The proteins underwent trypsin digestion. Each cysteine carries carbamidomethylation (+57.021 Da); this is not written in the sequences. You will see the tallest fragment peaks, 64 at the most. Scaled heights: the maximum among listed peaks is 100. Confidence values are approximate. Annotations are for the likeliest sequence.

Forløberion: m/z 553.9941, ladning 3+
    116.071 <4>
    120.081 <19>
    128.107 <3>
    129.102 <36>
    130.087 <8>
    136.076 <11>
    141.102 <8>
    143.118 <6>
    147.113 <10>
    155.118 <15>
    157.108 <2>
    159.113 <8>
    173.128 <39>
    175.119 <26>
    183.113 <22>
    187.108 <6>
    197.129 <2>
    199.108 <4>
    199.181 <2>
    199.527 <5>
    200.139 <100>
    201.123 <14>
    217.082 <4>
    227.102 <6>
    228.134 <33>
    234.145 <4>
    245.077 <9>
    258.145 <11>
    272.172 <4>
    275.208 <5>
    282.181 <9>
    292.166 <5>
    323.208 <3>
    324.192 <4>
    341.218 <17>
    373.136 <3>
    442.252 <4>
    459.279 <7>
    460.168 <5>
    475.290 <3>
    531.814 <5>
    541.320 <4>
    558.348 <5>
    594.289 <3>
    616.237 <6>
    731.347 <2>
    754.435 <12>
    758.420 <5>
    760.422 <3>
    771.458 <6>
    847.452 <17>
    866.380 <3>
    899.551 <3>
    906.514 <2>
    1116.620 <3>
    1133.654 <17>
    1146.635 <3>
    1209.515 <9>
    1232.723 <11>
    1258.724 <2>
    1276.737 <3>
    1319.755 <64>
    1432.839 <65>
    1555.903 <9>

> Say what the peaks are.
y1 at 175.119 | y4 at 459.279 | y5 at 558.348 | y7 at 771.458 | y8 at 899.551 | y9 2+ at 531.814 | y10 at 1133.654 | y11 at 1232.723 | y12 at 1319.755 | y13 at 1432.839 | b2 at 228.134 | b3 at 341.218 | b12 at 1258.724 | y1-H2O at 157.108 | y4-NH3 at 442.252 | y5-NH3 at 541.320 | y7-NH3 at 754.435 | y10-NH3 at 1116.620 | b3-H2O at 323.208 | b3-NH3 at 324.192 | a2 at 200.139 | internal SV-CO at 159.113 | internal LS-CO at 173.128 | internal LS-H2O at 183.113 | internal SV at 187.108 | internal LS at 201.123 | internal SVA at 258.145 | internal YK at 292.166 | imm. Y at 136.076

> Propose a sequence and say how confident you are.
NLLSVAYKNVVGARR (prob. 99%)

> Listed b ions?
b2, b3 and b12.

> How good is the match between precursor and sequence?
That is an error of +1.5 ppm, since the calculated m/z is 553.9933.

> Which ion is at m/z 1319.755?
The peak at m/z 1319.755 is assigned to y12, which represents the last 12 residues (SVAYKNVVGARR), charge 1+.